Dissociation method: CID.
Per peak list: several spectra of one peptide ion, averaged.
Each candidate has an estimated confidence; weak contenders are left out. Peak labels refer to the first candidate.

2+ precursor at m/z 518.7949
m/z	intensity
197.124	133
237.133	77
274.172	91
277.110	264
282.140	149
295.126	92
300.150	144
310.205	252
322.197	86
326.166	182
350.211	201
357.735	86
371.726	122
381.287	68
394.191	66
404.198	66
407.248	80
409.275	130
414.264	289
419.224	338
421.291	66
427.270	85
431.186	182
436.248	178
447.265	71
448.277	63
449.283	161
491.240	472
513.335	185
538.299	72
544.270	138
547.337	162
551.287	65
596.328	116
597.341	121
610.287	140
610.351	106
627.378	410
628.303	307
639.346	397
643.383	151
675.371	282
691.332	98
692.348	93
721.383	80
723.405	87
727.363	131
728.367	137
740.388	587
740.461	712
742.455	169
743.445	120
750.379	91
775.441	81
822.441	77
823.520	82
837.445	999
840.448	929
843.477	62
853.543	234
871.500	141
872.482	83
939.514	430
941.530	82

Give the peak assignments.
[(295.126, "y2 +EF"), (394.191, "y3 +V"), (491.240, "y4 +P"), (628.303, "y5 +H"), (727.363, "y6 +V"), (840.448, "y7 +I"), (939.514, "y8 +V"), (197.124, "b2 +PV"), (310.205, "b3 +I"), (409.275, "b4 +V"), (643.383, "b6 +HP"), (322.197, "b6(2+)"), (742.455, "b7 +V"), (371.726, "b7(2+)"), (871.500, "b8 +E"), (436.248, "b8(2+)"), (277.110, "y2-H2O"), (610.287, "y5-H2O"), (822.441, "y7-H2O"), (326.166, "internal-PVE"), (350.211, "internal-IVH"), (447.265, "internal-IVHP"), (449.283, "internal-VIVH")]

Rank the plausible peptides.
PVIVHPVEF - 99%

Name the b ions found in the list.
b2, b3, b4, b6, b7 and b8.

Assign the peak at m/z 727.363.
At m/z 727.363 the ion is y6, which denotes the last 6 residues (VHPVEF), charge 1+.